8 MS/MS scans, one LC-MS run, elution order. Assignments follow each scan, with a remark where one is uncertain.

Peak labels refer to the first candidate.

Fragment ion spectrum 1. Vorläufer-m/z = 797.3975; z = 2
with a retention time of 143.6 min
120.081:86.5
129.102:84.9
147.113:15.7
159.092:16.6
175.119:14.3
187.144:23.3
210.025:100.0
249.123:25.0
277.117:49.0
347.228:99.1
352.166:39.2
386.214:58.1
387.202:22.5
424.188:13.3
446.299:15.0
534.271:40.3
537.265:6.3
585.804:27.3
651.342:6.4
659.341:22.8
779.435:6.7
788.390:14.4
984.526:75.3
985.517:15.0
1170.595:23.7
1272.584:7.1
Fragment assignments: 175.119 y_1 +R; 386.214 y_3 +PN; 984.526 y_8; 1170.595 y_9 +W; 585.804 y_9 2+; 659.341 y_10 2+ +F; 277.117 b_2 +EF; 424.188 b_3 +F; 249.123 a_2; 788.390 p-H2O 2+; 120.081 immonium F; 159.092 immonium W
Assignment: EFFWN[Deamidated]NIKQPNR
Match probability: 20%
Alternatives: EFFWNNIKQ[Deamidated]PNR [20%]; EFFWNN[Deamidated]IKQPNR [20%]; EFFWNNIKQPN[Deamidated]R [5%]
Localization is not certain.

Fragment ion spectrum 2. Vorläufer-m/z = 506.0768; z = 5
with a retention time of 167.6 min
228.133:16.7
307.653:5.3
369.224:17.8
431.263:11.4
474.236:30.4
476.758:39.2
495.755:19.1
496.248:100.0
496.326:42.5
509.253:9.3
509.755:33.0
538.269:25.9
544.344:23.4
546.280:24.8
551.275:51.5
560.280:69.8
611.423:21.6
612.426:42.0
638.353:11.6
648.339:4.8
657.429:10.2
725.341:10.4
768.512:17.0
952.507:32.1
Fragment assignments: 952.507 y_8; 476.758 y_8 2+; 307.653 b_5 2+; 474.236 b_8 2+ +YLG; 509.755 b_9 2+ +A; 560.280 b_10 2+ +T; 638.353 y_11-NH3 2+; 551.275 b_10-H2O 2+; 228.133 internal-QV
Assignment: ERRGDYLGATIQVIPHITDEIK picked at isotope +2
Match probability: 60%

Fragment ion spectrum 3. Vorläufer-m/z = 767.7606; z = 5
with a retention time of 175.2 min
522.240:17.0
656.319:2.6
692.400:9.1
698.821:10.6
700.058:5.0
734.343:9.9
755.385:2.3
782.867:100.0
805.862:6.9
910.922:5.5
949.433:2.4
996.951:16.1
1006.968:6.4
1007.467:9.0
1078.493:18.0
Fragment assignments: 1007.467 y_16 2+; 656.319 b_6; 755.385 b_7 +V; 805.862 b_15 2+; 910.922 b_17 2+ +PL; 996.951 b_19 2+ +N[Deamidated]G; 1078.493 b_20 2+ +Y
Assignment: GVRPDMVTDQTSAHDPLN[Deamidated]GYLPAGWTWEEYRDR picked at isotope +1
Match probability: 45%
Alternatives: GVRPDMVTDQTSAHDPLNGYLPAGWTWEEYRDR picked at isotope +2 [10%]
Either deamidation, or the instrument picked a heavier isotope.

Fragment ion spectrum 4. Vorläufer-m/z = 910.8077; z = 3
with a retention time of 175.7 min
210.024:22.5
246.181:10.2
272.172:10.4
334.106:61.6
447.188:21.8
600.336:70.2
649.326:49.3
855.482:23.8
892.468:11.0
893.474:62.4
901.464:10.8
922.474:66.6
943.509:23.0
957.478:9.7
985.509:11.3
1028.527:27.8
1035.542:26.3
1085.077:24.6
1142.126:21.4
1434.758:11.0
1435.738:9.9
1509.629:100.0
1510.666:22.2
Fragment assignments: 600.336 y_6; 922.474 y_9 +NAH; 1035.542 y_10 +I; 892.468 y_17 2+; 1028.527 y_20 2+ +SAN; 1085.077 y_21 2+ +L; 334.106 b_3 +MSD; 447.188 b_4 +I
Assignment: MSDILLSANHADQLALINAHPDLAGK picked at isotope +2
Match probability: 90%
Chemical formula: C118H194N34O38S

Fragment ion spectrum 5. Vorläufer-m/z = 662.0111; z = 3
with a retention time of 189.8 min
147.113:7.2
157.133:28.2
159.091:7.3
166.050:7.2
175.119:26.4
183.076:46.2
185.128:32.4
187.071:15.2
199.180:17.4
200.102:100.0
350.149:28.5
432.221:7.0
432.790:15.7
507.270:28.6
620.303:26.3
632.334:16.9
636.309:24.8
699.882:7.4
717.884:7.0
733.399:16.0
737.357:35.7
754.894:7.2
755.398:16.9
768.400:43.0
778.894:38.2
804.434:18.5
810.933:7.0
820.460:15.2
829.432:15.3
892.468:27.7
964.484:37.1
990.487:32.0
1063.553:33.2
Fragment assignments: 175.119 y_1 +R; 507.270 y_4 +FAN; 636.309 y_5 +E; 737.357 y_6 +T; 964.484 y_8 +NL; 1063.553 y_9 +V; 200.102 b_2 +AQ; 183.076 b_2-NH3; 350.149 internal-YW; 159.091 immonium W
Assignment: AQYWLEKVNLTEFANR picked at isotope +2
Match probability: 90%
Chemical formula: C91H136N24O26

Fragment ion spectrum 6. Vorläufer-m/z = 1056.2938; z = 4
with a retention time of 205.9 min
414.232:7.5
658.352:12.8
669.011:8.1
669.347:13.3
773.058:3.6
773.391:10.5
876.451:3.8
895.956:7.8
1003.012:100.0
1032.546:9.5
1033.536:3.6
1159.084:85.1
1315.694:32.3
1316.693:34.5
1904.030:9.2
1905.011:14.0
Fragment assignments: 1003.012 y_19 2+; 669.011 y_19 3+; 1159.084 y_22 2+ +PSQ; 773.058 y_22 3+; 414.232 b_4; 669.347 y_19 3+ isotope; 773.391 y_22 3+ isotope
Assignment: ITAQIAN[Deamidated]TGIHLEGEIELPSQPPQETAAVASQVWHTGGLR picked at isotope +1
Match probability: 40%
Alternatives: ITAQIANTGIHLEGEIELPSQPPQETAAVASQVWHTGGLR picked at isotope +2 [15%]
Either deamidation, or the instrument picked a heavier isotope.

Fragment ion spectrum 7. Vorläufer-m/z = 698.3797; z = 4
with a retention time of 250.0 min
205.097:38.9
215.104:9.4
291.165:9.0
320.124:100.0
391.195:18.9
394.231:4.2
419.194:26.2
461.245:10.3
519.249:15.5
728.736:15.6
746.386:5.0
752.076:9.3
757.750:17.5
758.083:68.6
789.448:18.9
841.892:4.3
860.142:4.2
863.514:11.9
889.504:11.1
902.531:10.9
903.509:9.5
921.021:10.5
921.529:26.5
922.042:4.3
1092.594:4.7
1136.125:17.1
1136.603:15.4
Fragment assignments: 291.165 y_3 +SGK; 789.448 y_7; 902.531 y_8 +I; 863.514 y_15 2+; 1092.594 y_20 2+; 728.736 y_20 3+; 1136.125 y_21 2+ +S; 757.750 y_21 3+; 205.097 b_2 +GF; 320.124 b_3 +D; 419.194 b_4 +V; 391.195 a_4; 215.104 internal-DV; 758.083 y_21 3+ isotope
Assignment: GFDVVSGGTENHLFLLSLIKQEISGK picked at isotope +2
Match probability: 90%
Chemical formula: C126H202N32O39

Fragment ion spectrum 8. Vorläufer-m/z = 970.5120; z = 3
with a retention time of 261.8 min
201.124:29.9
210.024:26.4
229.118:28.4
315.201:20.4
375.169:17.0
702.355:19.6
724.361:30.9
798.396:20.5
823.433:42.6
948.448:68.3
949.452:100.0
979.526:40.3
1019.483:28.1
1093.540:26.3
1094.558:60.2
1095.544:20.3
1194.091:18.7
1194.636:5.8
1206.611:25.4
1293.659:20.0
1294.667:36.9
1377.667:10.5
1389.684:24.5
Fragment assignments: 724.361 y_6; 823.433 y_7 +V; 979.526 y_9 +GV; 1094.558 y_10 +N[Deamidated]; 1294.667 y_12 +SL; 375.169 b_4; 702.355 b_7 +VDI; 798.396 b_9-H2O
Assignment: GSMVVDIGGGTTEIALISLN[Deamidated]GVVYAESVR picked at isotope +1
Match probability: 90%
Chemical formula: C126H210N32O44S

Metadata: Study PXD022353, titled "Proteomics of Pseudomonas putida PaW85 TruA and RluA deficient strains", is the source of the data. Sampled organism(s): Pseudomonas putida KT2440. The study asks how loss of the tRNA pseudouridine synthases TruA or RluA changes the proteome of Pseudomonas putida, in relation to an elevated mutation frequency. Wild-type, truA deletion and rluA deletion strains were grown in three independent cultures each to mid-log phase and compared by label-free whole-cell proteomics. Sample details: strain: PaW85 (KT2440 isogenic); material: whole cells; genotype: wild type; medium: M9 glucose + casamino acids; time: mid-log phase. Enzymatic digestion was performed using trypsin. The data come from LTQ Orbitrap XL.